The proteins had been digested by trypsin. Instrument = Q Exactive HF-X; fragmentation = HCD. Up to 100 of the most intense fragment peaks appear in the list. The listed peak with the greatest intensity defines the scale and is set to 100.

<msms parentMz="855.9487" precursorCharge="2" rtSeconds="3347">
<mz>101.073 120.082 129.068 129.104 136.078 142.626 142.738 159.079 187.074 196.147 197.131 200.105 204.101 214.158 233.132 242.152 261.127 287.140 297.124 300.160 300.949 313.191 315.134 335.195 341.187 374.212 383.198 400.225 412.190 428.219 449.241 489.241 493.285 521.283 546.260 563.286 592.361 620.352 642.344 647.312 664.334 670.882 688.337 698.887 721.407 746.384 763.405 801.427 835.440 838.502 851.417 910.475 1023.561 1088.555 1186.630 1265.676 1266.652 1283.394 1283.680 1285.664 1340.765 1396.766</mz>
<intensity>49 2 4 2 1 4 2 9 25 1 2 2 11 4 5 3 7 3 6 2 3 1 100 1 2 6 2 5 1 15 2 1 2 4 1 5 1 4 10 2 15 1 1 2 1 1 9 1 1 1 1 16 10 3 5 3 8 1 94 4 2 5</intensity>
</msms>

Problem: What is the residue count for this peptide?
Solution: A total of 15 residues.

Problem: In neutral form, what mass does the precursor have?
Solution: 1709.883 Da, calculated as (m/z − 1.00728) × 2.

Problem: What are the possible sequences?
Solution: DAQIPYLFVTNNSTK (99%)

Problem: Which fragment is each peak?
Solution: 335.20 -> y3+, 449.24 -> y4+, 563.29 -> y5+, 664.33 -> y6+, 763.41 -> y7+, 910.48 -> y8+, 1023.56 -> y9+, 1186.63 -> y10+, 1283.68 -> y11+, 642.34 -> y11++, 1396.77 -> y12+, 698.89 -> y12++, 187.07 -> b2+, 315.13 -> b3+, 428.22 -> b4+, 688.34 -> b6+, 801.43 -> b7+, 129.10 -> y1-H2O+, 546.26 -> y5-NH3+, 647.31 -> y6-NH3+, 746.38 -> y7-NH3+, 1265.68 -> y11-H2O+, 1266.65 -> y11-NH3+, 297.12 -> b3-H2O+, 159.08 -> a2+, 287.14 -> a3+, 400.23 -> a4+, 200.11 -> int AQ, 214.16 -> int QI-CO, 233.13 -> int PY-CO, 242.15 -> int QI, 261.13 -> int PY, 313.19 -> int AQI, 374.21 -> int IPY, 521.28 -> int PYLF, 620.35 -> int PYLFV, 101.07 -> Q immonium, 120.08 -> F immonium, 136.08 -> Y immonium